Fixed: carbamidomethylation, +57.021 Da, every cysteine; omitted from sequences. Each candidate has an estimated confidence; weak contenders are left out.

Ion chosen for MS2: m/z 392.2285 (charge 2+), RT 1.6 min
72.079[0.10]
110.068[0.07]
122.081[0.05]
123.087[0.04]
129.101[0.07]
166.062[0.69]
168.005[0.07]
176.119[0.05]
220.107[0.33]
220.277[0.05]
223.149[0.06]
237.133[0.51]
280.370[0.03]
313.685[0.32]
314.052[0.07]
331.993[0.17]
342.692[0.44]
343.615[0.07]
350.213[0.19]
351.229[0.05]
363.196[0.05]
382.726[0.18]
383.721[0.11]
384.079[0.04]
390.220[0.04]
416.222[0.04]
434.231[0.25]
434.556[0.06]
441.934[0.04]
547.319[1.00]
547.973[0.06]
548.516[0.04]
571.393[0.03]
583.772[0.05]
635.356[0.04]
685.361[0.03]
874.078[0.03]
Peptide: VHIATSR (0.98)
PTMs: none
Molecular formula: C33H58N12O10
Error: +3.3 ppm
Matched intensity: 48%
Bonds covered: 4 of 6
Neutral mass: 782.442 Da
Interpreted peaks:
- 72.08: Imm-V
- 110.07: Imm-H
- 237.13: b2
- 342.69: y6++
- 350.21: b3
- 363.20: y3
- 416.22: y4-H2O
- 434.23: y4
- 547.32: y5

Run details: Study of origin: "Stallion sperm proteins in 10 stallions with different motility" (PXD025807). The origin of the sample is Equus caballus. Conditions of this sample: material: spermatozoa; method: reversed-phase UHPLC, positive ESI, Q-TOF, auto MS/MS, label-free. The sample was digested using trypsin. These are CID spectra.